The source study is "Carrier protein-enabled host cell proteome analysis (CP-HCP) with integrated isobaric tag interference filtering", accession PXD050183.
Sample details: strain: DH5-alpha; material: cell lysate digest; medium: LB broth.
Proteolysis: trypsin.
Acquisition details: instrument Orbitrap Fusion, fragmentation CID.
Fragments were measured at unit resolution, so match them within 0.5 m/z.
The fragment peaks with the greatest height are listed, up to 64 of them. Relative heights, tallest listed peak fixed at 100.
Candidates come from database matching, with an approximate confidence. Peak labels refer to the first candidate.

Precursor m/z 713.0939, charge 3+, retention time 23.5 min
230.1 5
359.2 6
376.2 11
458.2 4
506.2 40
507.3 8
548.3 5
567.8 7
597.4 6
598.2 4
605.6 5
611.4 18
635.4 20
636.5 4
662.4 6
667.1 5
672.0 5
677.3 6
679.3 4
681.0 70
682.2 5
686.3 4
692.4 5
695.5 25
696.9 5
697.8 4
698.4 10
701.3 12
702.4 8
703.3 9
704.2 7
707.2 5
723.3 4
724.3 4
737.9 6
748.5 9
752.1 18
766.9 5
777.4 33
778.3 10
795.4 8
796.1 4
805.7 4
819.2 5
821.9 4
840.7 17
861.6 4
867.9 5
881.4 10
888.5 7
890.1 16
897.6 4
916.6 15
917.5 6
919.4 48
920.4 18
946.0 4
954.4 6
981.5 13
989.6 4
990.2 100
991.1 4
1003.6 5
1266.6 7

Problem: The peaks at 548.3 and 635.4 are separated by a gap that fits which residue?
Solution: A difference of 87.1 is observed; it matches serine (S), residue mass 87.0.

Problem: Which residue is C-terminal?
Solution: Residue: lysine (K).

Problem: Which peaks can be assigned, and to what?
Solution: {"y1": 376.2, "y3": 548.3, "y4": 635.4, "y5": 748.5, "y7": 916.6, "y8": 1003.6, "y9++": 681.0, "y11++": 766.9, "y12++": 840.7, "y13++": 890.1, "b2": 458.2, "b4": 662.4, "b5": 777.4, "b6++": 567.8, "b7++": 611.4, "b9++": 695.5, "b10++": 752.1, "b11++": 795.4, "b13++": 881.4, "y4 isotope": 636.5, "b5 isotope": 778.3, "y7 isotope": 917.5}

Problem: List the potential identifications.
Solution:
#1 (tmt)-EVFGDK(tmt)SPAISATK(tmt) (99%)